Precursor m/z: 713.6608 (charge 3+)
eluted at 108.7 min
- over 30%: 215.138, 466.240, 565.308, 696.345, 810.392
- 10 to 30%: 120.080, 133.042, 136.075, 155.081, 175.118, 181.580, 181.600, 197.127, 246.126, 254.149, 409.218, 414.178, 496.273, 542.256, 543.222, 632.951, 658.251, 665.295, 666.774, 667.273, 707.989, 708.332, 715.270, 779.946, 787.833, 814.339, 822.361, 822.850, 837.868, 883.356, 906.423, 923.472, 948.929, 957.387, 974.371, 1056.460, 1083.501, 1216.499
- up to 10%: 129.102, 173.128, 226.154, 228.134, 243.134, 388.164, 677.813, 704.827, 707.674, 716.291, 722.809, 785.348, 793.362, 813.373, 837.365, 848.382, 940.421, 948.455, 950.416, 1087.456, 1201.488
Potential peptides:
  EIPGVC[Carbamidomethyl]EN[Deamidated]GVC[Carbamidomethyl]INMVGSFR (prob. 0.95)
PTMs: carbamidomethylation on C6, deamidation on N8 and carbamidomethylation on C11; Matched intensity: 66%; Protein match: Fibrillin-1 (FBN1, P35555); Location: 1772-1790; Organism: Homo sapiens; Measured neutral mass: 2137.961 Da
Marked peaks: [(466.240, "y4"), (810.392, "y7"), (565.308, "y5"), (215.138, "a2"), (696.345, "y6"), (120.080, "imm. F"), (175.118, "y1"), (923.472, "y8"), (948.929, "y17^2"), (1083.501, "y9"), (133.042, "imm. C(cam)"), (254.149, "int(PGV)"), (409.218, "y3"), (632.951, "y17^3"), (155.081, "int(PG)"), (1056.460, "b10"), (707.989, "precursor-NH3^3"), (496.273, "b5"), (1216.499, "b11"), (658.251, "int(PGVC[Carbamidomethyl]EN[Deamidated])"), (414.178, "int(PGVC[Carbamidomethyl])"), (543.222, "int(PGVC[Carbamidomethyl]E)"), (957.387, "b9"), (542.256, "y9^2"), (883.356, "b8-NH3"), (243.134, "b2"), (228.134, "int(IN)"), (793.362, "y7-NH3"), (388.164, "int(C[Carbamidomethyl]IN)"), (677.813, "y12^2"), (785.348, "b7")]

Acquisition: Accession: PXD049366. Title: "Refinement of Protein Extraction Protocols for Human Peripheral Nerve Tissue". Sampled organism(s): Homo sapiens. Recorded for this sample: material: sural nerve tissue, fresh frozen; extract: 8 M urea, Bioruptor sonication. Proteins were proteolysed with trypsin. These are HCD spectra acquired on Orbitrap Eclipse.